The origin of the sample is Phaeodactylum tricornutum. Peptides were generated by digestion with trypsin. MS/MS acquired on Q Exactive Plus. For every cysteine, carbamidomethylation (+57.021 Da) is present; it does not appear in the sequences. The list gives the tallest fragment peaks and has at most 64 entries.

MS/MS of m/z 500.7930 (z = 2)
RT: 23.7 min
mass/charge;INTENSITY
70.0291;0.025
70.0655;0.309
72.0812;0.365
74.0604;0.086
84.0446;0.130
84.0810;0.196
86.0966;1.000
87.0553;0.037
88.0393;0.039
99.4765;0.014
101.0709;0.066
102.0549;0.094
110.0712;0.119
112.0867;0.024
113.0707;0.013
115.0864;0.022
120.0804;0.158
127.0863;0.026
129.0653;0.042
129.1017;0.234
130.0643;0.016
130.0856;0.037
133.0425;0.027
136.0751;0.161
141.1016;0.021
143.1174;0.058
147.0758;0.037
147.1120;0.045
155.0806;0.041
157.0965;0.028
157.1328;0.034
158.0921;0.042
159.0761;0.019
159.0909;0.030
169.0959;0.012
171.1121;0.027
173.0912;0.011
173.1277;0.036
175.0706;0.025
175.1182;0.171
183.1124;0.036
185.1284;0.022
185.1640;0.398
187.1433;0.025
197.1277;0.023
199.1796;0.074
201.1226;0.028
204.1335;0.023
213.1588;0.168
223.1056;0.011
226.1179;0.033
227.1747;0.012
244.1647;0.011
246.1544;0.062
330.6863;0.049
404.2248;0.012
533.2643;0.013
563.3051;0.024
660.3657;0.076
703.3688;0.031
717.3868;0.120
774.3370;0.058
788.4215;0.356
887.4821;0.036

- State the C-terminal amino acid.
  Arginine (R)

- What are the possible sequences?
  {"IVAGPSTSIR": "confident, 99%"}

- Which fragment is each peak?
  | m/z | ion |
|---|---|
| 70.0655 | imm(P) |
| 72.0812 | imm(V) |
| 74.0604 | imm(T) |
| 86.0966 | imm(L/I) |
| 101.0709 | AG-CO internal |
| 112.0867 | imm(R-NH3) |
| 127.0863 | GP-CO internal |
| 129.0653 | AG internal |
| 143.1174 | VA-CO internal |
| 155.0806 | GP internal |
| 158.0921 | y1-NH3+ |
| 171.1121 | VA internal |
| 173.1277 | SI-CO internal |
| 175.1182 | y1+ |
| 183.1124 | SI-H2O internal |
| 185.1640 | a2+ |
| 201.1226 | SI internal |
| 213.1588 | b2+ |
| 226.1179 | AGP internal |
| 330.6863 | y6++ |
| 660.3657 | y6+ |
| 717.3868 | y7+ |
| 788.4215 | y8+ |
| 887.4821 | y9+ |

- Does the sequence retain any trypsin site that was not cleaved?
  None.

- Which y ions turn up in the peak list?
  y1, y6, y7, y8 and y9.

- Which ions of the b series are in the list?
  b2.

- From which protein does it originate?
  Peroxisomal trans-2-enoyl-CoA reductase (PHATRDRAFT_37372, B7G2W7), residues 69 to 78.